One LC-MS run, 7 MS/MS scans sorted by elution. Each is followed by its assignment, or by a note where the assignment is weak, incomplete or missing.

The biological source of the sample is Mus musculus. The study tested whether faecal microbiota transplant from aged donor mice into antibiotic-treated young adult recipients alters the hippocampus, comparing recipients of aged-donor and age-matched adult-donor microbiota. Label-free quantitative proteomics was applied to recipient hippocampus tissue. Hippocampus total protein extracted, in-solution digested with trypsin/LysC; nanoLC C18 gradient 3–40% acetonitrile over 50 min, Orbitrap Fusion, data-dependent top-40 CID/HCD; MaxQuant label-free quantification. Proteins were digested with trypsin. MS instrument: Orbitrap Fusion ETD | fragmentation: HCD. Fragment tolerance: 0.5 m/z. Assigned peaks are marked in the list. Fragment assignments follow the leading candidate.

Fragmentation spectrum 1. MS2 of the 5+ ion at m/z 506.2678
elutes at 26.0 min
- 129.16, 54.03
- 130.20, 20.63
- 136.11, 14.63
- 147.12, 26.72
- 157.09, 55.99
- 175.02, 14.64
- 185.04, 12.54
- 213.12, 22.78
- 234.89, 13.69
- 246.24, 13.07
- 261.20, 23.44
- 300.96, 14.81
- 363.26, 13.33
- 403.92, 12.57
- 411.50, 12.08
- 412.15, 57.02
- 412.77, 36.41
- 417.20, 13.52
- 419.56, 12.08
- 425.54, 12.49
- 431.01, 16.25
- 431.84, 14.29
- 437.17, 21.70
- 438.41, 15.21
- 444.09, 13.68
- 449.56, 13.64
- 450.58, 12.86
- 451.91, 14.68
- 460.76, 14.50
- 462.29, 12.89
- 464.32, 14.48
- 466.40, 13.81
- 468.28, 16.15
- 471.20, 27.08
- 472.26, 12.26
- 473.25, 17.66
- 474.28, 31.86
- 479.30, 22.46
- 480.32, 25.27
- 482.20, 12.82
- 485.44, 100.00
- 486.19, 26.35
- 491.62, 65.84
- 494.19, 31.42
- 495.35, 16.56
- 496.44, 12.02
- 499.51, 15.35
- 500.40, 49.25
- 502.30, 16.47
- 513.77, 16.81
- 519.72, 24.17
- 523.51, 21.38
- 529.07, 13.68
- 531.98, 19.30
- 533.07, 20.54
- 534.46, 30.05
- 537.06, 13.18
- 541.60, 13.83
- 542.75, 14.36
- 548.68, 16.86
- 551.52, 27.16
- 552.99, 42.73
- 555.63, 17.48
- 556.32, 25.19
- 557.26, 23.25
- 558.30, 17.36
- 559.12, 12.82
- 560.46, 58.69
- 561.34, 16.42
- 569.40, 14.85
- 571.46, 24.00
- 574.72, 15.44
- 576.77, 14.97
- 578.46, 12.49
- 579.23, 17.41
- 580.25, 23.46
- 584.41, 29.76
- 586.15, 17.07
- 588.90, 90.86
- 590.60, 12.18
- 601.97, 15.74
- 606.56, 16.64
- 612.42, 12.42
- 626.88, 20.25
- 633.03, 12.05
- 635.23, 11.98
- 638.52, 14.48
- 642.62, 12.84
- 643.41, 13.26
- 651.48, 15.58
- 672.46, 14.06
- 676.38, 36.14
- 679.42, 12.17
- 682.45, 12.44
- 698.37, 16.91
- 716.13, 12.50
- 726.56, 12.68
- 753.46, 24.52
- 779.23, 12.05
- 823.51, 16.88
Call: unidentified

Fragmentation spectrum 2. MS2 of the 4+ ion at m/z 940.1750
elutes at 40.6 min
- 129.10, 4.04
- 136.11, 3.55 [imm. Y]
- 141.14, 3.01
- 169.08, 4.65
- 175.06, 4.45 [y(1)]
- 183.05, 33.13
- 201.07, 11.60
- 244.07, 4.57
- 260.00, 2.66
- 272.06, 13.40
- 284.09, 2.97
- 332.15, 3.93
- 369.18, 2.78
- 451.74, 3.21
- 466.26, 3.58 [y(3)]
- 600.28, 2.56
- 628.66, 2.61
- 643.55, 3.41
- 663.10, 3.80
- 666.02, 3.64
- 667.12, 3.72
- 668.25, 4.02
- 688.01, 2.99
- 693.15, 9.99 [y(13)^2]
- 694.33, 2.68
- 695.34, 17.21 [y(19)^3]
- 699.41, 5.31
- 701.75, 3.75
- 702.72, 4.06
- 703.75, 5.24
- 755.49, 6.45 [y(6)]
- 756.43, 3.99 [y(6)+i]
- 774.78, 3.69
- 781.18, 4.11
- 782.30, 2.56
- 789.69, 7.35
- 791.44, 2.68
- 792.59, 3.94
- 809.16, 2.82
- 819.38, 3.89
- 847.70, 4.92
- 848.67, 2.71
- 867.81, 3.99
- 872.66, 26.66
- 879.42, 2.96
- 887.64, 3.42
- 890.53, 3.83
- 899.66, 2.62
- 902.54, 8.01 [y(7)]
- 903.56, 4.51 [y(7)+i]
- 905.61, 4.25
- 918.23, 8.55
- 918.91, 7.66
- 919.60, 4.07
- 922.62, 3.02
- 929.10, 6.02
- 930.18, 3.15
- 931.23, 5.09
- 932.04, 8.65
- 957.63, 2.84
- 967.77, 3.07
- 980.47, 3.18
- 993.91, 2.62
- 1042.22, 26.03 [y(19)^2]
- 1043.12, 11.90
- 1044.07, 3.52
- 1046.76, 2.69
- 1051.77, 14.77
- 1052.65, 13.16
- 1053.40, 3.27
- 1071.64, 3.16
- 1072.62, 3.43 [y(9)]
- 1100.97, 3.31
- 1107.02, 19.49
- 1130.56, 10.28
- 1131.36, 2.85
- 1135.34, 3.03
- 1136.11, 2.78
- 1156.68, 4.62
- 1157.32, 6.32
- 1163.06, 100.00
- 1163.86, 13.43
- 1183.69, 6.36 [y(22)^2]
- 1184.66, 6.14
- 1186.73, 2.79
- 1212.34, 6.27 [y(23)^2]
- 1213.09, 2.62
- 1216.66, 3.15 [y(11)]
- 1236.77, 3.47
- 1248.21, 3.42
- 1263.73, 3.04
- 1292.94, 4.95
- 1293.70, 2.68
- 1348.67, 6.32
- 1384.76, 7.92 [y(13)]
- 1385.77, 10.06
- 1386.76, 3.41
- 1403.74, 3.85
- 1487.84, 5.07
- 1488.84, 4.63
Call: (carb)-SAAPAYSEDKGGSAGPGEPEYGHDPASGGIFSSDYKR (prob. 20%); or SAAPAYSEDK(carb)GGSAGPGEPEYGHDPASGGIFSSDYKR (prob. 20%)

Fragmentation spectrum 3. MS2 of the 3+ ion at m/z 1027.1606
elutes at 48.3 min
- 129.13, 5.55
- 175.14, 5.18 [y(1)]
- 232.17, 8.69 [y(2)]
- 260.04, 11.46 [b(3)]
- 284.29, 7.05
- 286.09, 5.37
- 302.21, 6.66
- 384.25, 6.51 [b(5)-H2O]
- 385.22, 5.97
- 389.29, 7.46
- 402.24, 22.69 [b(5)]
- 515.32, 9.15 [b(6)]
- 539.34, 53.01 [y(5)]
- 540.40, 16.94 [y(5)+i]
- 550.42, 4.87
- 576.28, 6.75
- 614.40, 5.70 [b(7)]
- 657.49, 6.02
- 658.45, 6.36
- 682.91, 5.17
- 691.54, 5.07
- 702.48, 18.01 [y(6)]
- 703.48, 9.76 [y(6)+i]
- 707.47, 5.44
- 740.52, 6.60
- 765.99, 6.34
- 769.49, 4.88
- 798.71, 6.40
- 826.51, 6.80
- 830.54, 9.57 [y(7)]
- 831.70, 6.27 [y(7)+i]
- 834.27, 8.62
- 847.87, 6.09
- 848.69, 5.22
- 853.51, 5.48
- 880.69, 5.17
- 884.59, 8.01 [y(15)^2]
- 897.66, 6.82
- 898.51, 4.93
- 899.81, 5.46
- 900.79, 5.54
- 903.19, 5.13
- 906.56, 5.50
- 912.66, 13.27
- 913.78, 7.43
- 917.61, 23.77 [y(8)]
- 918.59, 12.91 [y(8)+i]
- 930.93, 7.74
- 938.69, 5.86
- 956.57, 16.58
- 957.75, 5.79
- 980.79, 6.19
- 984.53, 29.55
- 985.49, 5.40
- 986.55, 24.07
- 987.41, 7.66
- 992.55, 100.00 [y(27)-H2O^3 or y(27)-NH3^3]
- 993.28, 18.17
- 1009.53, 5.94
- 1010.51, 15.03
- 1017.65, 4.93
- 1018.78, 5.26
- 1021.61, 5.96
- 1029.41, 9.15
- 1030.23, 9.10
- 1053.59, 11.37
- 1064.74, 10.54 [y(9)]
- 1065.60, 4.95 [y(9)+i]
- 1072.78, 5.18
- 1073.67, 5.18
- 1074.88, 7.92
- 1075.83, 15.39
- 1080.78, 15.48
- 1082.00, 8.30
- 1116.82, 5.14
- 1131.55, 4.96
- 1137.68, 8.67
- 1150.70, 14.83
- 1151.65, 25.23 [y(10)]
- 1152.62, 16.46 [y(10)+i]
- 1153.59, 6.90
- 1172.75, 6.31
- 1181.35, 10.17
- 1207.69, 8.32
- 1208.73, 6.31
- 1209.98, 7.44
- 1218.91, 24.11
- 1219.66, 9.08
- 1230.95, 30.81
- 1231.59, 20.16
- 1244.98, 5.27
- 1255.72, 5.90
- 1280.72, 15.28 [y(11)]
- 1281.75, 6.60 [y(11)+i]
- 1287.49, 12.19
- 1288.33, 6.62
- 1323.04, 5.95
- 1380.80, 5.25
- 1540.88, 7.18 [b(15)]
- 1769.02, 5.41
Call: SGDAAIVEM(cam)VPGKPMC(cam)VESFSQYPPLGR (prob. 35%); or SGDAAIVEMVPGKPM(cam)C(cam)VESFSQYPPLGR (prob. 30%); or SGDAAIVE(cam)MVPGKPMC(cam)VESFSQYPPLGR (prob. 5%)

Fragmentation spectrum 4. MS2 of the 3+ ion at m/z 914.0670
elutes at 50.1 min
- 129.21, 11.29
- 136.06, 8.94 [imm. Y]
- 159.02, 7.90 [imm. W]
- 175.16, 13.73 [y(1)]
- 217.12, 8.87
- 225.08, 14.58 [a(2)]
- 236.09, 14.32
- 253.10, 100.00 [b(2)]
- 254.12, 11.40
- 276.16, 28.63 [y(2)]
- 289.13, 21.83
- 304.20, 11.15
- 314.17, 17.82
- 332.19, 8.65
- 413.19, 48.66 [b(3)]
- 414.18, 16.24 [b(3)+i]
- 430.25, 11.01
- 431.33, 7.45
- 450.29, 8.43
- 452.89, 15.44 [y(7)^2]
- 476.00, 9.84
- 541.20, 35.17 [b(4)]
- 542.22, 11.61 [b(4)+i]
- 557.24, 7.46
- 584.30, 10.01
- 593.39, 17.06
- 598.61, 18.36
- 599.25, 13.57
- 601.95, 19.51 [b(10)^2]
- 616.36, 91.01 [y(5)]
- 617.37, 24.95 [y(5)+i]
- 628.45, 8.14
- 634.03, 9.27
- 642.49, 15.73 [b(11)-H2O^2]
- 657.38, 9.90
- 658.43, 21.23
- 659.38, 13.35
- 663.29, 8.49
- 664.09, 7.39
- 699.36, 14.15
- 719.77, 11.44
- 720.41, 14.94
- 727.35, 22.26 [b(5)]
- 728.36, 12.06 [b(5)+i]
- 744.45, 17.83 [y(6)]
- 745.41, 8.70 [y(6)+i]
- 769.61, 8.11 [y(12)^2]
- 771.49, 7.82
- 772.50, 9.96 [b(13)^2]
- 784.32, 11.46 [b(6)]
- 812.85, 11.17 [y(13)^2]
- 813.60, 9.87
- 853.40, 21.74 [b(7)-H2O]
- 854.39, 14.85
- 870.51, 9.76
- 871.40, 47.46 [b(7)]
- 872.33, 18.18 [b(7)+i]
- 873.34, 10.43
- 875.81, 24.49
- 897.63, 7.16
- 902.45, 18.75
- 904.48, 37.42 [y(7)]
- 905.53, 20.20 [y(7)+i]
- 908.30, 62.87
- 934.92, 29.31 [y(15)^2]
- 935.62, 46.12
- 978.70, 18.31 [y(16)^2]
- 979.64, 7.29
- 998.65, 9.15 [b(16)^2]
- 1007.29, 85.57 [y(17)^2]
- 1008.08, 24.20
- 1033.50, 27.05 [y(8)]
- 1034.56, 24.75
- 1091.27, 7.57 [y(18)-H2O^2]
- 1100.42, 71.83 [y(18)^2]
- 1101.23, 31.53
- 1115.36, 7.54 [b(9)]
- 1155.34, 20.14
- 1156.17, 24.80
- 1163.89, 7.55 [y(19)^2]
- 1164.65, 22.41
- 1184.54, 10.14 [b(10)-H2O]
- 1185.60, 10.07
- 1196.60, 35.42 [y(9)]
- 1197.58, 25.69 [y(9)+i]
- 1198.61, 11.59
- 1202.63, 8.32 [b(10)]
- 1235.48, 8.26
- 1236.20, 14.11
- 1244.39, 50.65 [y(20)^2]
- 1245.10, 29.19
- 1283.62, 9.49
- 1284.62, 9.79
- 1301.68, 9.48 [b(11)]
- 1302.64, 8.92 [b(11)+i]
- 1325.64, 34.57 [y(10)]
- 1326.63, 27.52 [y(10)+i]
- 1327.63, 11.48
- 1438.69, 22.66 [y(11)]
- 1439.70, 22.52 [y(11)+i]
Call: DHC(cam)QWGSPFSVIEYEC(cam)KPNETR selected as M+1 (prob. 65%)

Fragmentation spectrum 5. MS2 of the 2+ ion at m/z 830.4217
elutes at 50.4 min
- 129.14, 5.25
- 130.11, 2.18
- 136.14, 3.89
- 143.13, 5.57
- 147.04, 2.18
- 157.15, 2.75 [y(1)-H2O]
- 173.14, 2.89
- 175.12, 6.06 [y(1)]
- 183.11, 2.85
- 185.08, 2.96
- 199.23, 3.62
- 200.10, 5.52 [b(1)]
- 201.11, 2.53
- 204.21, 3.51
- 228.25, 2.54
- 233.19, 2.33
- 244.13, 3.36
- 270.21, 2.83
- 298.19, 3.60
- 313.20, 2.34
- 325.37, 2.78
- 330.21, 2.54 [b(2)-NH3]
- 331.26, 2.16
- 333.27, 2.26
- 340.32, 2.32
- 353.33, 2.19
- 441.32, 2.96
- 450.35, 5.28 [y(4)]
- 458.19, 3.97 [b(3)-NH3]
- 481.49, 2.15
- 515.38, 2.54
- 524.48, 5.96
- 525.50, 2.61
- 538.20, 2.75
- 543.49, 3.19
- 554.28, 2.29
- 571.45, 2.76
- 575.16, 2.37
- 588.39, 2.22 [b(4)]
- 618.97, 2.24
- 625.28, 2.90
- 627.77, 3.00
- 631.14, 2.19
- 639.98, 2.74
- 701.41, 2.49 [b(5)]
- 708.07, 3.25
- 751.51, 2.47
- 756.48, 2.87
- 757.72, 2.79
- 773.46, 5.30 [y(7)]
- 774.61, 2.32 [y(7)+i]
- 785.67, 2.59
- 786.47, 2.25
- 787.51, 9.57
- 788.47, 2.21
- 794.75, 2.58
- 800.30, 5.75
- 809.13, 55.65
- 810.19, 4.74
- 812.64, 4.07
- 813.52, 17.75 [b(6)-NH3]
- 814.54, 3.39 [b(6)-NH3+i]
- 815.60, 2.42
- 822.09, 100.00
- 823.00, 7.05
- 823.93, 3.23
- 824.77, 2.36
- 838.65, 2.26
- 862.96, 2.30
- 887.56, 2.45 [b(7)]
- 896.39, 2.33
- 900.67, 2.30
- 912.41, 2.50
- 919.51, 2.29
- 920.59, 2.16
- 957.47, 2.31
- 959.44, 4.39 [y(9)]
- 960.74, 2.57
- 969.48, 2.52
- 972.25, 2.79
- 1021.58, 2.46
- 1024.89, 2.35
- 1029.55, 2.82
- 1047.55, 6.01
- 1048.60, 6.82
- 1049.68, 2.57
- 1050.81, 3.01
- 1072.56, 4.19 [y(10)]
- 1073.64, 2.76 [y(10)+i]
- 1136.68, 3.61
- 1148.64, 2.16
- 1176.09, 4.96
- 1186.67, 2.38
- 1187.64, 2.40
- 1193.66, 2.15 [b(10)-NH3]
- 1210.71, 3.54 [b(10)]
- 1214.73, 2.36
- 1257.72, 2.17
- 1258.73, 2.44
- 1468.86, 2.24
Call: (carb)-RFQILEGPPESMGR (prob. 35%)

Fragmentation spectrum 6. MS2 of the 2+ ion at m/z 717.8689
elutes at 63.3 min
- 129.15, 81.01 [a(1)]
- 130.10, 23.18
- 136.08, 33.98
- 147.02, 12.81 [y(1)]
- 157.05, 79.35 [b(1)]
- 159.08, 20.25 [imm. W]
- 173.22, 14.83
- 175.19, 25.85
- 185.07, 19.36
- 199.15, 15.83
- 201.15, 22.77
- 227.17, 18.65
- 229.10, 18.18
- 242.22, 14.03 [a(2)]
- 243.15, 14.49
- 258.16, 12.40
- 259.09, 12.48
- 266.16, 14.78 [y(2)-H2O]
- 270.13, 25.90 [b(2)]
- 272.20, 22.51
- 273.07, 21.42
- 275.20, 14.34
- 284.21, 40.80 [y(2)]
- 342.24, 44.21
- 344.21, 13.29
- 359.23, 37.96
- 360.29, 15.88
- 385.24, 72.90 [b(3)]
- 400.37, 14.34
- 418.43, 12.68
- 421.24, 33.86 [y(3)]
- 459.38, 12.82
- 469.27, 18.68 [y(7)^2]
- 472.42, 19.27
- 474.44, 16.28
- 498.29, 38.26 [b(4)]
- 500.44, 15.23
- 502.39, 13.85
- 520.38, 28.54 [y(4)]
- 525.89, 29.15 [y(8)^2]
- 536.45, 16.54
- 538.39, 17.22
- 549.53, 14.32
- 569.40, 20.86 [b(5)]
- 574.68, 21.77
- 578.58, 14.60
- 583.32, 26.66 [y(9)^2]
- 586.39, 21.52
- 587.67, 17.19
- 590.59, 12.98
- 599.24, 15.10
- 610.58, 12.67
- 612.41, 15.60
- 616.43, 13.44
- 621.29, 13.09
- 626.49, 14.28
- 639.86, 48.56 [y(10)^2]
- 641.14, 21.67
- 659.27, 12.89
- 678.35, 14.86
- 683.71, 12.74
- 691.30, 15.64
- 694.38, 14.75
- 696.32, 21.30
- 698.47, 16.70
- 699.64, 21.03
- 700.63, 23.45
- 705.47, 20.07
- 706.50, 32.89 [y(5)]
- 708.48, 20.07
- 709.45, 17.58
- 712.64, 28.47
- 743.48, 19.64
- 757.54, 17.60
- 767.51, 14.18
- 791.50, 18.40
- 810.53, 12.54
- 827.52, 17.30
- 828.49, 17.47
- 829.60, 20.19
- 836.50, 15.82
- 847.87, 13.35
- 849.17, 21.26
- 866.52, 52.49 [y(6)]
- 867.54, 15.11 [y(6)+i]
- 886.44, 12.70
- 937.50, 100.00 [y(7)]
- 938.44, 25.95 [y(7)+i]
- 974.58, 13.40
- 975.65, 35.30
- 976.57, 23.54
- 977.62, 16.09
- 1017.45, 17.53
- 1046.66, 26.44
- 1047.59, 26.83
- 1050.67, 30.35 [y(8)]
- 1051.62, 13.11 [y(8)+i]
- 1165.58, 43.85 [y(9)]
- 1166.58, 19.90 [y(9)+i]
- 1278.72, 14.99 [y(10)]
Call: (carb)-ILDIAC(cam)WVHHK (prob. 90%)

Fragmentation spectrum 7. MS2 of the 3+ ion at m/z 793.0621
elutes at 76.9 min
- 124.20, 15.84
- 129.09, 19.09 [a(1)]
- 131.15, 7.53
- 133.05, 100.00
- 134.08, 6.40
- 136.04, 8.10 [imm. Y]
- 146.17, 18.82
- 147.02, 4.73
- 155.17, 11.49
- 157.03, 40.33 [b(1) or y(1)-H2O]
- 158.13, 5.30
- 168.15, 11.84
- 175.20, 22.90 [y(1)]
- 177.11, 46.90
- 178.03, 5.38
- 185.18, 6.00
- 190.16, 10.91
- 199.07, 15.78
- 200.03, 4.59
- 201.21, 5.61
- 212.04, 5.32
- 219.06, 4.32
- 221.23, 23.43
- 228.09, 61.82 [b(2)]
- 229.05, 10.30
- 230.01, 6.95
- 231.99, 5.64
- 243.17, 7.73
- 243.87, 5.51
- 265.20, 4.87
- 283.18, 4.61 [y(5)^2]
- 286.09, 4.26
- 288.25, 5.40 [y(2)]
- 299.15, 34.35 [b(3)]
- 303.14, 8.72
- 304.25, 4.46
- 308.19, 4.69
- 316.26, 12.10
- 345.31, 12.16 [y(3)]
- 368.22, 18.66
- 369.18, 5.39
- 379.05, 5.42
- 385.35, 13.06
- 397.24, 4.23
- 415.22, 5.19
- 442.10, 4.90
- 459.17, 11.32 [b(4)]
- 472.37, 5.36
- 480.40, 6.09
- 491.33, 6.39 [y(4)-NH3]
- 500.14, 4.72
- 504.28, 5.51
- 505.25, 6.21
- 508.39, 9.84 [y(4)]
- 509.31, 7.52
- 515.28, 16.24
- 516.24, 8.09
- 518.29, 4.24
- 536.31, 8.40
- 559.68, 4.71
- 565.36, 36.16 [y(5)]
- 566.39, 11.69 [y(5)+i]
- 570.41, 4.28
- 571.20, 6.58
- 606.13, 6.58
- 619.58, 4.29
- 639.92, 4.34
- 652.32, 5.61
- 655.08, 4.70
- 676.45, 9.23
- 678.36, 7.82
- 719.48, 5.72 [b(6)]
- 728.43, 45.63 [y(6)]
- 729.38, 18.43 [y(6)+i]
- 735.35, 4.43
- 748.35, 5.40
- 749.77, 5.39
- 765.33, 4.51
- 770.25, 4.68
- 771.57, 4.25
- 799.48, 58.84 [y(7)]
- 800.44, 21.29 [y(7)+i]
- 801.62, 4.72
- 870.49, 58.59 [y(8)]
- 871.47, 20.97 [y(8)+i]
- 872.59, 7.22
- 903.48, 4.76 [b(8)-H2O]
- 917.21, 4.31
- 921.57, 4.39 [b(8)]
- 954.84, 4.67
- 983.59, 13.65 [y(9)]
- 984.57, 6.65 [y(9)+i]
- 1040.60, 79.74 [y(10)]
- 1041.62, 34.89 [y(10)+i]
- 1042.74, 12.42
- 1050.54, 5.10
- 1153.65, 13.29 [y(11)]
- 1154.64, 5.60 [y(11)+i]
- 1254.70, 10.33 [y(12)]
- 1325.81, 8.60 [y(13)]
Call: (carb)-LAAC(cam)FLDSMATLGLAAYGYGIR (prob. 85%)